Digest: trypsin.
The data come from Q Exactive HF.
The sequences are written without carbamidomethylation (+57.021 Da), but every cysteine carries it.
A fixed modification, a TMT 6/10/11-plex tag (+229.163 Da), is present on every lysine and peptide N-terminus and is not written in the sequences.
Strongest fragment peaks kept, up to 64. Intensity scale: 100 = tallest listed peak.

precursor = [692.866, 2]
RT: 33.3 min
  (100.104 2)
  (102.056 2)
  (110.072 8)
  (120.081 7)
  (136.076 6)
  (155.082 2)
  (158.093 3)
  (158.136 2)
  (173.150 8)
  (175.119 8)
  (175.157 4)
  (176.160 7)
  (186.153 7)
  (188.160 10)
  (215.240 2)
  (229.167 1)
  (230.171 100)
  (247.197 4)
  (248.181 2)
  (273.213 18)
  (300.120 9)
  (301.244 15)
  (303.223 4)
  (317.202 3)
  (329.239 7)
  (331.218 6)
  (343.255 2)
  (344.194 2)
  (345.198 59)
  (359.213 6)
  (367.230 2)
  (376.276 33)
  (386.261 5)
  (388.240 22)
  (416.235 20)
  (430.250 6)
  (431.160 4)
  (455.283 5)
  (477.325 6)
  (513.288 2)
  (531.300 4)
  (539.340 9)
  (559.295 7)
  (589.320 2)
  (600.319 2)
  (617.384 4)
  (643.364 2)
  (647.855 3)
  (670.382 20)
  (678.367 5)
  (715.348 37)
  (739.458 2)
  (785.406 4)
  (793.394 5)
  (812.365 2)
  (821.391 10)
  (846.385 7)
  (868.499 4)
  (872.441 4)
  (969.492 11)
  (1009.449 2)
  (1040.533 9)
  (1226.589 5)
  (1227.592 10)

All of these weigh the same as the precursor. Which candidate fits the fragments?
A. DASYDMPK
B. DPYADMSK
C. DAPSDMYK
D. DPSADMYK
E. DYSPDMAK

(C)

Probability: 0.99
Matched peaks: 376.276 (y1), 539.340 (y2), 670.382 (y3), 785.406 (y4), 872.441 (y5), 969.492 (y6), 1040.533 (y7), 345.198 (b1), 416.235 (b2), 513.288 (b3), 600.319 (b4), 715.348 (b5), 846.385 (b6), 1009.449 (b7), 317.202 (a1), 388.240 (a2), 300.120 (int. PSD), 431.160 (int. PSDM), 136.076 (imm. Y), 230.171 (intact tag)